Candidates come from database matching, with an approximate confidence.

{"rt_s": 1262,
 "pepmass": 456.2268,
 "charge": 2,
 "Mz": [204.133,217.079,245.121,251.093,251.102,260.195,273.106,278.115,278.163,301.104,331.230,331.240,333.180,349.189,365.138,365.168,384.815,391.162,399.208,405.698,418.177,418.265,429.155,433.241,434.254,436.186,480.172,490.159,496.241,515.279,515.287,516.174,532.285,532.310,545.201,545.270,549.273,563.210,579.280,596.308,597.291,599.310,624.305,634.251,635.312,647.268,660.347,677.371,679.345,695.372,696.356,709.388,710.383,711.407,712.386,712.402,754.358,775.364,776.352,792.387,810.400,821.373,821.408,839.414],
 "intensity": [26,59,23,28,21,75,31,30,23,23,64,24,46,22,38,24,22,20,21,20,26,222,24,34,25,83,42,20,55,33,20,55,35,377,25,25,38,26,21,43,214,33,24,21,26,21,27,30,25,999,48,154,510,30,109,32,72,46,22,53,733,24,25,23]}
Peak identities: 260.195 is y2 | 331.230 is y3 | 418.265 is y4 | 532.310 is y5 | 695.372 is y6 | 810.400 is y7 | 405.698 is y7(2+) | 217.079 is b2 | 515.279 is y5-17 | 677.371 is y6-18 | 792.387 is y7-18 | 563.210 is b5-18 | 634.251 is b6-18 | 480.172 is DYNS internal
Possible sequences:
1. TDYNSALK (confidence 99%)
Molecular formula: C39H62N10O15; Theoretical neutral mass: 910.4396 Da; Precursor mass error: -0.6 ppm; Peptide ends: one end was not made by the enzyme; Order taken from the database: L7-K8

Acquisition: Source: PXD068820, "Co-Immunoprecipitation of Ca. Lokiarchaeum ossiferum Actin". The origin of the sample is Candidatus Lokiarchaeum ossiferum. Digested with trypsin. MS used: timsTOF HT.